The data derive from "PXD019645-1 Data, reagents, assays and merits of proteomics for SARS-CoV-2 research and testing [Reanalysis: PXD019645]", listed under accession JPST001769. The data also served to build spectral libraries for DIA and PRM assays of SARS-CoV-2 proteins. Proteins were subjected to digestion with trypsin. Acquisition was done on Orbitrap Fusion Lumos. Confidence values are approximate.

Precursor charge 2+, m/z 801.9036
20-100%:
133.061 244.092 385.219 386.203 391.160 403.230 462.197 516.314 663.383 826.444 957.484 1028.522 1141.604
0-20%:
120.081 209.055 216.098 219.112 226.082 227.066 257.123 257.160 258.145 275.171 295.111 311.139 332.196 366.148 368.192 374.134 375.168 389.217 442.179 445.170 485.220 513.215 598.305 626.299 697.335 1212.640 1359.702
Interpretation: DQFALAMYFIQQK
Probability correct: 0.99
Mods: none
Monoisotopic mass: 1601.7912 Da
Error: +0.9 ppm
Cleavages seen: 10 of 12
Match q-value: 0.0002
Precursor neutral mass: 1601.793 Da
Order not fixed by the main ion series: D1-Q2, Q12-K13
Identified fragments: 120.081 immonium F | 216.098 a2 | 219.112 internal-FA | 226.082 b2-18 | 227.066 b2-17 | 244.092 b2 | 257.123 internal-QQ | 257.160 y2-18 | 258.145 y2-17 | 275.171 y2 | 295.111 internal-MY | 311.139 internal-YF | 332.196 internal-FAL | 366.148 internal-AMY | 374.134 b3-17 | 385.219 y3-18 | 386.203 y3-17 | 389.217 internal-FIQ | 391.160 b3 | 403.230 y3 | 442.179 internal-MYF | 445.170 b4-17 | 462.197 b4 | 513.215 internal-AMYF | 516.314 y4 | 598.305 y10-17(2+) | 663.383 y5 | 826.444 y6 | 957.484 y7 | 1028.522 y8 | 1141.604 y9 | 1212.640 y10 | 1359.702 y11